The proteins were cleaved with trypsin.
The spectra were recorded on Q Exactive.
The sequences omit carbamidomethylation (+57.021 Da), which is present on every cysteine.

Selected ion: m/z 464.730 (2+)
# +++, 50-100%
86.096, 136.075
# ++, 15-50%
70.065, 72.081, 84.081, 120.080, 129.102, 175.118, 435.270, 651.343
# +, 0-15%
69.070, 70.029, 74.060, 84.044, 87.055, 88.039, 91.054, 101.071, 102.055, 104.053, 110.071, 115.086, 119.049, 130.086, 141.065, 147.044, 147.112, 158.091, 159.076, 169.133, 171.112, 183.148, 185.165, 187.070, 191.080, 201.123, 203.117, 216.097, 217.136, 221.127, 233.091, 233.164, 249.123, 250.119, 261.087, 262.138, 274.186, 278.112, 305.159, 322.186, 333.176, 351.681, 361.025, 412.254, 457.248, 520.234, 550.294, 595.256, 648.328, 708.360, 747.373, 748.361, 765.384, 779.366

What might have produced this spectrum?
YNTDIFR
Match confidence: 0.99
Also possible: nothing close

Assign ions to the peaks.
y1 (175.118) | y2 (322.186) | y3 (435.270) | y4 (550.294) | y5 (651.343) | y6 (765.384) | b2 (278.112) | y1-NH3 (158.091) | y2-NH3 (305.159) | y6-H2O (747.373) | y6-NH3 (748.361) | b2-NH3 (261.087) | a2 (250.119) | int NT (216.097) | immonium T (74.060) | immonium L/I (86.096) | immonium N (87.055) | immonium D (88.039) | immonium F (120.080) | immonium Y (136.075)

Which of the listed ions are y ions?
y1, y2, y3, y4, y5 and y6.